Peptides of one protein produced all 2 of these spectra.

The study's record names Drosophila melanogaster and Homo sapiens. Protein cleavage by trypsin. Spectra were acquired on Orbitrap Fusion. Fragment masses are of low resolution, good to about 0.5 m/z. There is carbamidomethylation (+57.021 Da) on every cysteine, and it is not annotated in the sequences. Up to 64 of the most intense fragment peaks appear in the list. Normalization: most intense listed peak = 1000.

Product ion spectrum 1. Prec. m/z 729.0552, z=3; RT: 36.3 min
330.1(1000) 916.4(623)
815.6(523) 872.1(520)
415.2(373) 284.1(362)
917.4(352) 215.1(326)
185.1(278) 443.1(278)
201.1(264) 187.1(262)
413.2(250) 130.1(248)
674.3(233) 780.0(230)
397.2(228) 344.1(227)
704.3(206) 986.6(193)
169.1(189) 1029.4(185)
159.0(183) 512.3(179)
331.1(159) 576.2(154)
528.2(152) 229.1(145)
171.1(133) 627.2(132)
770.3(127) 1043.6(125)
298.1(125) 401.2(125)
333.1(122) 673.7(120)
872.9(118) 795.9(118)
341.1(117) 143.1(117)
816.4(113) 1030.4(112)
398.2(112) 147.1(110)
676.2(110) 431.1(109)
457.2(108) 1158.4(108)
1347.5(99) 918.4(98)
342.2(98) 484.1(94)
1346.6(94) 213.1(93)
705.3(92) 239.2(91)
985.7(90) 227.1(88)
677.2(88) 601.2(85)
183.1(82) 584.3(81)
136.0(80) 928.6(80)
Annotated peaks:
  147.1 y1 +K
  333.1 y2 +W
  576.2 y4 +GW
  704.3 y5 +K
  916.4 y7 +PD
  1029.4 y8 +L
  1158.4 y9 +E
  1346.6 y11 +ST
  673.7 y11 2+
  780.0 y13 2+ +VI
  815.6 y14 2+ +A
  872.1 y15 2+ +I
  928.6 y16 2+ +I
  1043.6 y18 2+ +DD
  215.1 b2 +VD
  330.1 b3 +D
  443.1 b4 +I
  627.2 b6 +IA
  187.1 a2
  415.2 a4
  159.0 immonium W
  705.3 y5 13C
  917.4 y7 13C
  1030.4 y8 13C
  1347.5 y11 13C
Peptide candidates:
1) VDDIIAVISTELPDKGWWK - firm

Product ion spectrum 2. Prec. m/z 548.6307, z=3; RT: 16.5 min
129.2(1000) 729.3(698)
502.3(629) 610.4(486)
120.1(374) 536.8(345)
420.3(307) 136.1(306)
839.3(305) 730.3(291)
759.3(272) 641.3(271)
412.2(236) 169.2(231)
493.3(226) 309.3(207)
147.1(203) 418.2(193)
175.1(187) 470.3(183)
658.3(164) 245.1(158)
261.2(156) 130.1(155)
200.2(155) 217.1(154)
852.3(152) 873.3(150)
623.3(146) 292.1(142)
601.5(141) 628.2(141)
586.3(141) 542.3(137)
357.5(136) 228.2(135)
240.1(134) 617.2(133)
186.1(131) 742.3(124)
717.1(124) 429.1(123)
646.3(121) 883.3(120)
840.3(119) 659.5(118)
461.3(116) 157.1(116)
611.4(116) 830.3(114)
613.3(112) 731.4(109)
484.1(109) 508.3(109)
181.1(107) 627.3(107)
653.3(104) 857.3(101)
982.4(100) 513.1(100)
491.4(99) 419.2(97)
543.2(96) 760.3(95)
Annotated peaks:
  147.1 y1 +K
  261.2 y3 +GG
  658.3 y7
  502.3 y10 2+ +PM[Oxidation]T
  542.3 b6
  641.3 b7 +V
  186.1 y2-H2O
  470.3 y5-NH3
  623.3 b7-H2O
Peptide candidates:
1) KTPTGGVPM[Oxidation]TGNLLGGK - firm

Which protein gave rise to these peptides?
CIN85 and CD2AP related, isoform J (cindr, A0A0B4KI34, Drosophila melanogaster).

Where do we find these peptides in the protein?
VDDIIAVISTELPDKGWWK (276-294), KTPTGGVPMTGNLLGGK (569-585).

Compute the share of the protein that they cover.
They cover 36 of 941 residues (4%).